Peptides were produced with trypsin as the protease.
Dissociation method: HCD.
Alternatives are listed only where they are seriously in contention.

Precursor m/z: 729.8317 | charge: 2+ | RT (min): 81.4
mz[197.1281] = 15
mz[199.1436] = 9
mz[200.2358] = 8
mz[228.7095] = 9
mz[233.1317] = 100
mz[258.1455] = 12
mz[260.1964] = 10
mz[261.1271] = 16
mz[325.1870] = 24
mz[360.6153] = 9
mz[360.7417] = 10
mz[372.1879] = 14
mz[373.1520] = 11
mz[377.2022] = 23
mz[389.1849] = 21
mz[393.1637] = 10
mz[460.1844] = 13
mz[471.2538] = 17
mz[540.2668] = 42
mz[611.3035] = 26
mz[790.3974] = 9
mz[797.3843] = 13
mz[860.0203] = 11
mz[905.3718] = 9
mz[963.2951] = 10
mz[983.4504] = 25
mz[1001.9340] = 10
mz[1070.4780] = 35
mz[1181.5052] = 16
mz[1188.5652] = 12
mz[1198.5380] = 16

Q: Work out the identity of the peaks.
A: 377.20 y3; 540.27 y4; 611.30 y5; 797.38 y6; 983.45 y8; 1070.48 y9; 1198.54 y10; 261.13 b2; 389.18 b3; 258.15 y2-H2O; 1181.51 y10-NH3; 197.13 b2-CH4SO; 325.19 b3-CH4SO; 233.13 a2; 373.15 int GEW; 460.18 int SGEW

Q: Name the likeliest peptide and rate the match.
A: M(ox)LQSGEWAYTEK (99%)

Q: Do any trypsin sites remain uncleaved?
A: Missed sites: 0.